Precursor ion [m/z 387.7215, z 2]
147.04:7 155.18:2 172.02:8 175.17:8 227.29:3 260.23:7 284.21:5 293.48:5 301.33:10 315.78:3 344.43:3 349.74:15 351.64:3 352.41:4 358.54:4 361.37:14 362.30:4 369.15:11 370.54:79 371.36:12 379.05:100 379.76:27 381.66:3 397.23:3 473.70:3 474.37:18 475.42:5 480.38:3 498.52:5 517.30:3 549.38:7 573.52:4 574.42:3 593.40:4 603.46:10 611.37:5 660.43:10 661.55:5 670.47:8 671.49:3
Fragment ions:
- 379.05: prec-H2O++
- 474.37: y4
- 361.37: y3
- 301.33: b3
- 660.43: y6
- 603.46: y5
- 172.02: b2
- 260.23: y2
- 147.04: y1
- 611.37: b6-NH3
- 284.21: b3-NH3
- 661.55: y6 M+1
- 475.42: y4 M+1
- 362.30: y3 M+1
- 397.23: b4-NH3
- 155.18: b2-NH3
Match: NGEITIK
Probability correct: 0.99
Modified residues: none | Intensity explained: 49% | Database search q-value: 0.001 | Precursor neutral mass: 773.428 Da | Stretches of unproven order: none

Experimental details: Species in the dataset: Bathymodiolus thermophilus and Bathymodiolus azoricus. Experimental condition: material: gill tissue. Enzymatic digestion was performed using trypsin. Fragments were measured at unit resolution, so match them within 0.5 m/z.